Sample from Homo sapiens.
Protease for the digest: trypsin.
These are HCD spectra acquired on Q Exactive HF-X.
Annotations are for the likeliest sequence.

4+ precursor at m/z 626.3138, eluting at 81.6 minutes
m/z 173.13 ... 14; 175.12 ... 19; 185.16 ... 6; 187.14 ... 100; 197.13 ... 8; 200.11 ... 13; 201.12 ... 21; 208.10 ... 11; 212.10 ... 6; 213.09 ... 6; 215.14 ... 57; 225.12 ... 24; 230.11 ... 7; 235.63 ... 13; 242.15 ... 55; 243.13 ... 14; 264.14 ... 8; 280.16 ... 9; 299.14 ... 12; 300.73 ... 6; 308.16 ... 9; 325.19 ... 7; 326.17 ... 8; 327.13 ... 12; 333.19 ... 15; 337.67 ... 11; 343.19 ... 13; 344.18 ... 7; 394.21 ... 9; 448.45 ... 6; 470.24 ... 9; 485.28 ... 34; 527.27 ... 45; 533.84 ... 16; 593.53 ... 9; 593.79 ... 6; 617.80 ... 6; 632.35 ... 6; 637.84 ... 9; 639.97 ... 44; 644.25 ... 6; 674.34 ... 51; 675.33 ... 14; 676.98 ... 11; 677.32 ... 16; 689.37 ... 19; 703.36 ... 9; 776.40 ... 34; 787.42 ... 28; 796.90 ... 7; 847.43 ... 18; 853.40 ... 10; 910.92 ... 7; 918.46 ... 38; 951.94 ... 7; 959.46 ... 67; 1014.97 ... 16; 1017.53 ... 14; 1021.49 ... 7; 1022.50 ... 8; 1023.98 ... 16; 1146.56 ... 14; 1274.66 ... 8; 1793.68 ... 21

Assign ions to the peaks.
175.12: y1; 187.14: int(TL-CO); 197.13: int(TL-H2O); 212.10: int(QT-H2O); 213.09: int(PD); 215.14: int(TL); 225.12: b2-NH3; 230.11: int(QT); 235.63: y4^2; 242.15: b2; 243.13: int(LE); 264.14: y5^2; 325.19: b3-H2O; 326.17: b3-NH3; 327.13: int(PDN); 333.19: y3; 337.67: y6^2; 343.19: b3; 344.18: int(TLE); 394.21: y7^2; 470.24: y4; 527.27: y5; 637.84: y11^2; 639.97: y16^3; 644.25: int(PDNWM); 674.34: y6; 703.36: y12^2; 787.42: y7; 910.92: y15^2; 918.46: y8; 959.46: y16^2; 1014.97: y17-H2O^2; 1017.53: y9; 1023.98: y17^2; 1146.56: y10; 1274.66: y11

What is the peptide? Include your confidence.
IQTLEPDNWMKEVMLFGHGTR (99%)

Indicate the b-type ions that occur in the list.
b2 and b3.

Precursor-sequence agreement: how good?
Against the calculated m/z of 626.3122, the error is +2.6 ppm.

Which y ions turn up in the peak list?
y1, y3, y4, y5, y6, y7, y8, y9, y10, y11, y12, y15, y16 and y17.